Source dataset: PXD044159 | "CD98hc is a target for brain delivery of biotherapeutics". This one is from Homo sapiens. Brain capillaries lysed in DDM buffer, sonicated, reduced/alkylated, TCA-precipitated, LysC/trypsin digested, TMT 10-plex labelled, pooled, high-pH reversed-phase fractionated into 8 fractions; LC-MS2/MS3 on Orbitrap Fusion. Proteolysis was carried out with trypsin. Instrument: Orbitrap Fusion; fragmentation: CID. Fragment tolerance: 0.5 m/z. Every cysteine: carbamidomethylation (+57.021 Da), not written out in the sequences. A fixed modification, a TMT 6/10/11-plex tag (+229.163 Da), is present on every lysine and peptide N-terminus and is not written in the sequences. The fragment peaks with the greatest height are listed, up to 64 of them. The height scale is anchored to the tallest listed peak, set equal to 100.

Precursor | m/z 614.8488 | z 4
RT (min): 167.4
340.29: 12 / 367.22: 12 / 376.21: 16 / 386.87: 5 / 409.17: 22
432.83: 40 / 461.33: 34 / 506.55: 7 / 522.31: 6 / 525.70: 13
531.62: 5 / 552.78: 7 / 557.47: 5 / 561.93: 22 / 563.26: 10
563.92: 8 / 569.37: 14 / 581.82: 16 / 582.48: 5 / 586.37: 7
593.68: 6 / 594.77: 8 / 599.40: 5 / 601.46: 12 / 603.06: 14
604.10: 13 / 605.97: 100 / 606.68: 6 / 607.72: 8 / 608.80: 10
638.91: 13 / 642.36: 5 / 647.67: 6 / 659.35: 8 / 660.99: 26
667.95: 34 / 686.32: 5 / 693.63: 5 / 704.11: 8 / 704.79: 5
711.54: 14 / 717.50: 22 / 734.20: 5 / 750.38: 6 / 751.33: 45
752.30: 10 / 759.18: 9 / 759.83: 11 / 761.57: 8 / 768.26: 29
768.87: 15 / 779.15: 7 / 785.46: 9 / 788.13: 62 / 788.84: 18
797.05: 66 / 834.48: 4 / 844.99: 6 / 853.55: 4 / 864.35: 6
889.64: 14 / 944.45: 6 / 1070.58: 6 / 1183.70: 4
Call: MAATFIGNSTAIQELFKR (confidence 99%)
Mods: only the fixed ones; Precursor error: -0.1 ppm; Bond coverage: 6 of 17; Source protein: Tubulin beta-4A chain (TUBB4A, P04350); Location: 363-380; Species: Homo sapiens; Neutral mass: 2455.366 Da; Residues whose order the peaks leave open: M1-F5, G7-N8, T10-A11, I12-L15, F16-R18
Peaks accounted for:
340.29 y3^2
376.21 b5^2
432.83 b6^2
461.33 y5^2 or b7^2
561.93 b9^2
569.37 y13^3
581.82 y7^2
586.37 b4-18
638.91 b11-18^2
667.95 y9^2
711.54 y10^2
751.33 b5
752.30 b5 isotope
768.26 b13^2 or y11^2
788.13 y12-18^2
797.05 y12^2
853.55 y13^2
864.35 b6
889.64 b15^2